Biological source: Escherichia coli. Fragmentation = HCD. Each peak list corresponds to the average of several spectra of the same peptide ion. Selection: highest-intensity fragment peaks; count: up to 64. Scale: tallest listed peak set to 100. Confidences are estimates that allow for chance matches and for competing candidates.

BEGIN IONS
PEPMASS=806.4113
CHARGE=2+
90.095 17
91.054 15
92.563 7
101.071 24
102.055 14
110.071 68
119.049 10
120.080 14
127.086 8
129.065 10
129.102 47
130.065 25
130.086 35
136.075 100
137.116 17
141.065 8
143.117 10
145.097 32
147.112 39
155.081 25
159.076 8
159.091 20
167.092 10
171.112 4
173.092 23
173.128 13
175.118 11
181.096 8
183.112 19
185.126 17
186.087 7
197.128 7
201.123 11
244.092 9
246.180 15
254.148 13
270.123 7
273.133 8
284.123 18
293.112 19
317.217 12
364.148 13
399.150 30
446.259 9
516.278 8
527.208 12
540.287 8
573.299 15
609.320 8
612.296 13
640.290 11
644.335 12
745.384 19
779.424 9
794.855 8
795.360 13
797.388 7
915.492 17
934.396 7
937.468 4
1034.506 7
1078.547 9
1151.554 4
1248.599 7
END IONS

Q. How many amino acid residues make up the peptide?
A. Its length is 14 residues.

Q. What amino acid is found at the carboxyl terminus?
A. Arginine [R].

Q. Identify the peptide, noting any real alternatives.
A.
1) KNQYYGITAGPAYR(+10): 99%

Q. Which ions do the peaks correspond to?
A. 101.071 imm Q | 136.075 imm Y | 185.126 y(1) | 516.278 y(4) | 573.299 y(5) | 644.335 y(6) | 745.384 y(7) | 915.492 y(9) | 1078.547 y(10)